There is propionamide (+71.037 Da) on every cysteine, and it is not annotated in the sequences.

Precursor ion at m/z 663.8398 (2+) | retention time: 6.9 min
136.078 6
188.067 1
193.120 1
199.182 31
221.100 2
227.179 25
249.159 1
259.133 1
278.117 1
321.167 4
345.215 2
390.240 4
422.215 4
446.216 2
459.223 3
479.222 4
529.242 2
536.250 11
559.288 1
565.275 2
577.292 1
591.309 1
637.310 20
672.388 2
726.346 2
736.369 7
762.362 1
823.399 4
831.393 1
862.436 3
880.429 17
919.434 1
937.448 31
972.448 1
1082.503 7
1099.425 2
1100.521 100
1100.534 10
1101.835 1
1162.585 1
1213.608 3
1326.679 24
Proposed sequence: IIYGGSVTGGTCK 0.99
PTMs: only the fixed ones; Formula: C57H95N15O19S; Cleavages seen: 11 of 12; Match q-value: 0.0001; Observed mass: 1325.665 Da
Assignments: 1100.521: y11, 937.448: y10, 199.182: a2, 227.179: b2, 1326.679: prec, 637.310: y6, 880.429: y9, 536.250: y5, 736.369: y7, 1082.503: y11-H2O, 136.078: imm Y, 321.167: y2, 390.240: b3, 823.399: y8, 479.222: y4, 422.215: y3, 1213.608: y12, 672.388: b7-H2O, 278.117: internal YGG, 591.309: b6, 919.434: y10-H2O, 1162.585: b12-H2O

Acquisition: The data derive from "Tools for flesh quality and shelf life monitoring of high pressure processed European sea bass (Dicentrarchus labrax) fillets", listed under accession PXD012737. Origin (species): Dicentrarchus labrax. The study tests how high pressure processing (600 MPa, 25 °C, 5 min) affects the quality and shelf life of European sea bass fillets stored at 2 °C, compared with unprocessed control fillets. Label-free SWATH-MS proteomics was run on pooled myofibrillar and sarcoplasmic protein extracts from control and processed fillets after short-term and long-term storage. The sample: run type: pooled QC. The peptides come from proteins digested with trypsin. Tandem mass spectra were obtained on TripleTOF 5600.